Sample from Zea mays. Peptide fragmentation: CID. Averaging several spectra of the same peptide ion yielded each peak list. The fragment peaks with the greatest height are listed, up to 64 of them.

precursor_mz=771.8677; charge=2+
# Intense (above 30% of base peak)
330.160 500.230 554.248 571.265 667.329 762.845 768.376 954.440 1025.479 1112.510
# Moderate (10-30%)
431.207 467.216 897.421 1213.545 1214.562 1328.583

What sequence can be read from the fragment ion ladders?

The precursor at m/z 771.8677 with charge 2+ has a neutral mass of 1541.721 Da.

y series | from C-terminus | start H2O + H+ (19.018):
y? 467.216: +448.198 = a gap of unknown composition
y? 554.248: +87.032 = S
y? 667.329: +113.081 = L/I
y? 768.376: +101.047 = T
y? 897.421: +129.045 = E
y? 954.440: +57.019 = G
y? 1025.479: +71.039 = A
y? 1112.510: +87.031 = S
y? 1213.545: +101.035 = T
y? 1328.583: +115.038 = D
From the end of the y ladder to the whole peptide (MH+): 214.15 = a gap, perhaps L/I + T

The b-ion series, read from the N-terminus, with a start of 1.007 (one proton):
b? 330.160: +329.153 = a gap of unknown composition
b? 431.207: +101.047 = T

Result: [214.15 Da]DTSAGETLS[448.198 Da], incomplete where a mass is shown. L = Leu or Ile.

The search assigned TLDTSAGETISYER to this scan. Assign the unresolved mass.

214.15: TL, 214.132 by calculation
448.198: YER, 448.207 by calculation
Its calculated mass is 1541.721 Da, and the precursor gives 1541.721.

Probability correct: 0.99
Marked peaks:
330.160 → b3
431.207 → b4
467.216 → y3
500.230 → b5-H2O
554.248 → y4
571.265 → b6-H2O
667.329 → y5
762.845 → prec-H2O^2
768.376 → y6
897.421 → y7
954.440 → y8
1025.479 → y9
1112.510 → y10
1213.545 → y11
1214.562 → y11 13C
1328.583 → y12